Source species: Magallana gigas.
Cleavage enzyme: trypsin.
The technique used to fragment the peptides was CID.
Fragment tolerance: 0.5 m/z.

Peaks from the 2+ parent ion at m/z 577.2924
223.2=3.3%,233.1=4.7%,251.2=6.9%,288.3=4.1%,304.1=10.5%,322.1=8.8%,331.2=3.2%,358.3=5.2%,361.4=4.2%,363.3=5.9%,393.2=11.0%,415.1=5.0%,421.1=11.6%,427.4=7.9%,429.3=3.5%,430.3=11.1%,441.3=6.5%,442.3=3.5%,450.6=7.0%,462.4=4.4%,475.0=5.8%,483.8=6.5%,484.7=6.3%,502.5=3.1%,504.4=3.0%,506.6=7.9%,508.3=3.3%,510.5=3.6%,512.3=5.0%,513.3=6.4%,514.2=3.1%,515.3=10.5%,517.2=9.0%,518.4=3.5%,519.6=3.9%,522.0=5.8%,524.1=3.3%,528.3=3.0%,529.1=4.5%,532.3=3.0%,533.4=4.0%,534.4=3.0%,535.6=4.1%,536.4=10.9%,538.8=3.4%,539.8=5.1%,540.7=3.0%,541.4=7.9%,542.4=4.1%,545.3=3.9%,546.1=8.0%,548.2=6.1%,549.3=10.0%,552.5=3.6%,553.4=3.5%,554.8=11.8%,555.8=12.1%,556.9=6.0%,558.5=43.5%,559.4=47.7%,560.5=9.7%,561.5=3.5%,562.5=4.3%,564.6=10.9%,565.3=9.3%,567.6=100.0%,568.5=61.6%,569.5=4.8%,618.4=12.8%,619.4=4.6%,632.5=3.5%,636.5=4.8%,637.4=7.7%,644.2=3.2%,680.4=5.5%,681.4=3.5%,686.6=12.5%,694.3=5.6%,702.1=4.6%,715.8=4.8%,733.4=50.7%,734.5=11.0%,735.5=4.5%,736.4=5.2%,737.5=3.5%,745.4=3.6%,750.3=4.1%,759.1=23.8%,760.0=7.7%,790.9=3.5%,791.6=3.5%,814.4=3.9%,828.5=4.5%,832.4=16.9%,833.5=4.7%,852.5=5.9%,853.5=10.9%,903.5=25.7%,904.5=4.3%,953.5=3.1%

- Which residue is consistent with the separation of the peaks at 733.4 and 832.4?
  Observed difference: 99.0. Matching residue: valine (V). Residue mass: 99.1.

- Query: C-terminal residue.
  K, lysine.

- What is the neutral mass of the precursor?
  Evaluating 2 × (m/z − 1.00728) gives 1152.570 Da.

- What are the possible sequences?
    YSAVDTSPVSK [very strong]

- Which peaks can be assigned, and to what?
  {"y4": 430.3, "y5": 517.2, "y6": 618.4, "y7": 733.4, "y8": 832.4, "y9": 903.5, "b2": 251.2, "b3": 322.1, "b4": 421.1, "b5": 536.4, "b6": 637.4, "y8-H2O": 814.4, "b2-H2O": 233.1, "b3-H2O": 304.1, "a4": 393.2, "y5 iso1": 518.4, "y7 iso1": 734.5, "y8 iso1": 833.5, "y9 iso1": 904.5}

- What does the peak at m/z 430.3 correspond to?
  The identity of the m/z 430.3 peak is y4: the last 4 residues (PVSK), charge 1+.

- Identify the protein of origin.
  Ethanolaminephosphotransferase 1 (A0A8W8IFQ8), residues 24 to 34; number of other genes with the same peptide: 2.

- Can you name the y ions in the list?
  y4, y5, y6, y7, y8 and y9.